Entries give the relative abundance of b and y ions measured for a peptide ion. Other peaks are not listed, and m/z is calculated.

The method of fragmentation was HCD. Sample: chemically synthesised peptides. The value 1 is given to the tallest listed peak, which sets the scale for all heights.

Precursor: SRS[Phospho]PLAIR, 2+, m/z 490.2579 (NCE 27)
175.12 0.320 = y1
244.14 0.090 = b2
288.20 0.110 = y2
359.24 0.110 = y3
411.14 0.480 = b3
446.74 0.020 = y7^2+
472.32 0.020 = y4
569.38 1.000 = y5
621.28 0.070 = b5
692.31 0.170 = b6
736.38 0.180 = y6
805.40 0.160 = b7

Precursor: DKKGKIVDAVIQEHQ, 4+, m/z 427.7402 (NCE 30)
147.08 0.070 = y1
244.13 0.060 = b2
271.12 0.020 = y4^2+
284.14 0.380 = y2
327.66 0.090 = y5^2+
385.25 0.120 = b7^2+
413.18 0.240 = y3
427.24 0.040 = y11^3+
429.25 0.030 = b4
442.76 0.120 = b8^2+
478.28 1.000 = b9^2+
527.82 0.640 = b10^2+
541.24 0.410 = y4
557.34 0.030 = b5
584.36 0.070 = b11^2+
654.32 0.380 = y5
670.42 0.090 = b6
769.49 0.150 = b7
884.52 0.030 = b8
955.56 0.100 = b9
1054.63 0.040 = b10

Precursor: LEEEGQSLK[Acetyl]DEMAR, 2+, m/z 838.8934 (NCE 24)
175.12 0.100 = y1
243.13 0.420 = b2
246.16 0.130 = y2
372.18 0.230 = b3
377.20 0.210 = y3
501.22 0.260 = b4
506.24 0.200 = y4
621.27 0.380 = y5
686.30 0.230 = b6
717.83 0.380 = y12^2+
773.33 0.090 = b7
782.35 0.110 = y13^2+
791.37 0.550 = y6
904.46 0.390 = y7
991.49 1.000 = y8
1119.55 0.290 = y9
1176.57 0.510 = y10
1305.61 0.220 = y11
1434.65 0.270 = y12

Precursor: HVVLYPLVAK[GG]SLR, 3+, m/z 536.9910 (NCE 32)
175.12 0.060 = y1
237.13 0.110 = b2
288.20 0.030 = y2
306.68 0.030 = b5^2+
309.19 0.020 = y4^2+
336.20 0.070 = b3
344.71 0.070 = y5^2+
355.21 0.160 = b6^2+
375.24 0.150 = y3
394.24 0.060 = y6^2+
411.75 0.010 = b7^2+
449.29 0.260 = b4
499.31 0.140 = y8^2+
580.84 0.020 = y9^2+
612.35 1.000 = b5
617.37 0.270 = y4
688.41 0.750 = y5
709.40 0.030 = b6
787.48 0.660 = y6
822.49 0.250 = b7
900.56 0.130 = y7
921.56 0.030 = b8
997.62 0.120 = y8

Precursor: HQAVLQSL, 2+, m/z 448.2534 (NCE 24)
110.07 0.030 = immonium H
132.10 0.300 = y1
218.62 0.020 = b4^2+
219.13 0.980 = y2
266.12 0.110 = b2
275.16 0.150 = b5^2+
337.16 0.070 = b3
339.19 0.210 = b6^2+
347.19 0.070 = y3
382.71 0.180 = b7^2+
436.23 0.600 = b4
460.28 0.030 = y4
549.31 0.720 = b5
677.37 1.000 = b6
764.40 0.280 = b7

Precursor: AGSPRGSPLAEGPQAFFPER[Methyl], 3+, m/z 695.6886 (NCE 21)
189.13 0.020 = y1
412.22 0.030 = b9^2+
415.23 0.350 = y3
447.74 0.110 = b10^2+
503.26 1.000 = y8^2+
512.26 0.160 = b11^2+
531.77 0.640 = y9^2+
540.78 0.310 = b12^2+
562.30 0.390 = y4
589.30 0.050 = b13^2+
596.29 0.200 = y10^2+
613.31 0.030 = b7
631.81 0.080 = y11^2+
653.33 0.440 = b14^2+
688.85 0.990 = b15^2+
709.37 0.710 = y5
710.36 0.140 = b8
736.88 0.030 = y13^2+
762.38 0.380 = b16^2+
780.40 0.310 = y6
823.44 0.120 = b9
835.92 0.300 = b17^2+
894.48 0.220 = b10
908.46 0.070 = y7
948.97 0.020 = b19^2+
1005.52 0.230 = y8
1023.52 0.400 = b11
1062.54 0.130 = y9
1080.54 0.500 = b12
1191.58 0.040 = y10

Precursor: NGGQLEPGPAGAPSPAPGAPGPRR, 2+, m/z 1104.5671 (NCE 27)
175.12 0.070 = y1
357.15 0.020 = b4
582.35 0.040 = y5
599.28 0.040 = b6
728.39 0.020 = y16^2+
805.43 1.000 = y18^2+
807.46 0.030 = y8
869.95 0.040 = y19^2+
926.49 0.020 = y20^2+
975.55 0.020 = y10
978.46 0.020 = b11
1019.03 0.050 = y22^2+
1047.55 0.030 = y23^2+
1049.50 0.050 = b12
1159.63 0.060 = y12

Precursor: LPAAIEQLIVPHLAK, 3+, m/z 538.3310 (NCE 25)
147.11 0.030 = y1
211.14 0.070 = b2
218.15 0.030 = y2
282.18 0.020 = b3
283.18 0.160 = y5^2+
331.23 0.040 = y3
332.71 0.100 = y6^2+
353.22 0.050 = b4
389.25 0.070 = y7^2+
445.79 0.050 = y8^2+
466.30 0.060 = b5
468.29 0.040 = y4
509.82 0.020 = y9^2+
565.35 1.000 = y5
574.35 0.020 = y10^2+
595.34 0.090 = b6
630.89 0.030 = y11^2+
641.88 0.020 = b12^2+
664.41 0.560 = y6
666.41 0.050 = y12^2+
698.42 0.010 = b13^2+
701.92 0.160 = y13^2+
723.40 0.480 = b7
733.94 0.010 = b14^2+
750.45 0.200 = y14^2+
777.50 0.400 = y7
836.49 0.530 = b8
890.58 0.090 = y8
949.57 0.180 = b9
1018.64 0.020 = y9
1048.64 0.020 = b10
1147.68 0.010 = y10

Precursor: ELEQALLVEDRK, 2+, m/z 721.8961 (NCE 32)
147.11 0.020 = y1
243.13 0.280 = b2
303.21 0.300 = y2
372.18 0.100 = b3
418.24 0.200 = y3
472.28 0.020 = y8^2+
500.24 0.090 = b4
536.31 0.070 = y9^2+
547.28 0.440 = y4
571.27 0.240 = b5
600.83 0.210 = y10^2+
646.35 0.700 = y5
657.37 0.080 = y11^2+
684.36 0.120 = b6
759.44 1.000 = y6
797.44 0.060 = b7
872.52 0.830 = y7
943.56 0.760 = y8
1071.62 0.410 = y9
1200.66 0.300 = y10
1296.68 0.020 = b11

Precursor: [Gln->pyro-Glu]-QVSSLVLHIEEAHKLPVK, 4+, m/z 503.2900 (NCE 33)
147.11 0.480 = y1
211.11 0.380 = b2
298.14 0.260 = b3
343.23 0.560 = y3
361.24 0.120 = y6^2+
385.17 0.070 = b4
396.76 0.170 = y7^2+
434.25 0.470 = y11^3+
456.32 0.170 = y4
461.28 0.070 = y8^2+
471.95 0.520 = y12^3+
498.26 0.040 = b5
504.97 0.610 = y13^3+
525.80 0.120 = y9^2+
542.66 0.870 = y14^3+
571.67 0.660 = y15^3+
582.34 0.490 = y10^2+
584.41 0.170 = y5
600.68 0.660 = y16^3+
650.87 1.000 = y11^2+
707.41 0.920 = y12^2+
721.47 0.080 = y6
756.95 0.570 = y13^2+
813.49 0.210 = y14^2+
921.55 0.090 = y8
1050.59 0.190 = y9
1163.68 0.110 = y10

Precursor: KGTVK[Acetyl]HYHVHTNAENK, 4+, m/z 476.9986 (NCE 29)
131.08 0.022 = y2^2+
147.11 0.239 = y1
261.16 0.609 = y2
338.67 0.054 = y6^2+
347.21 0.120 = b6^2+
386.24 0.120 = b4
390.20 0.087 = y3
407.20 0.206 = y7^2+
410.56 0.098 = b10^3+
428.74 0.022 = b7^2+
444.24 0.087 = b11^3+
450.55 0.076 = y11^3+
456.73 0.076 = y8^2+
461.24 0.337 = y4
482.25 0.239 = b12^3+
497.27 0.174 = b8^2+
505.93 0.185 = b13^3+
507.25 0.109 = y12^3+
525.26 0.239 = y9^2+
540.27 0.130 = y13^3+
546.80 0.130 = b9^2+
548.95 0.120 = b14^3+
556.35 0.065 = b5
573.96 0.141 = y14^3+
575.28 0.391 = y5
586.96 0.565 = b15^3+
592.96 1.000 = y15^3+
606.79 0.446 = y10^2+
615.33 0.196 = b10^2+
675.32 0.326 = y11^2+
676.33 0.456 = y6
693.40 0.120 = b6
722.88 0.076 = b12^2+
758.39 0.109 = b13^2+
760.37 0.174 = y12^2+
809.91 0.087 = y13^2+
813.38 0.196 = y7
822.92 0.087 = b14^2+
856.47 0.054 = b7
912.45 0.076 = y8
993.53 0.022 = b8
1049.51 0.022 = y9
1092.59 0.065 = b9

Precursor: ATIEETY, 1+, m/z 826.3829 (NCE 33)
173.09 0.439 = b2
182.08 0.780 = y1
283.13 1.000 = y2
286.18 0.219 = b3
415.22 0.756 = b4
544.26 0.244 = b5
645.31 0.098 = b6

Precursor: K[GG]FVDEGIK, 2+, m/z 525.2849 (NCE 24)
147.11 0.560 = y1
260.20 0.040 = y2
317.22 0.200 = y3
390.21 0.370 = b2
446.26 0.450 = y4
489.28 0.310 = b3
561.29 0.480 = y5
604.31 0.370 = b4
660.36 1.000 = y6
733.35 0.180 = b5
790.37 0.160 = b6
807.42 0.360 = y7
903.46 0.470 = b7

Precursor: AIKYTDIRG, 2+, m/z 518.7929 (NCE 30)
185.13 0.110 = b2
232.14 0.020 = y2
313.22 0.050 = b3
345.22 0.810 = y3
426.73 1.000 = y7^2+
460.25 0.060 = y4
476.29 0.130 = b4
481.28 0.010 = b8^2+
483.27 0.080 = y8^2+
561.30 0.340 = y5
577.33 0.020 = b5
692.36 0.140 = b6
724.36 0.930 = y6
852.46 0.460 = y7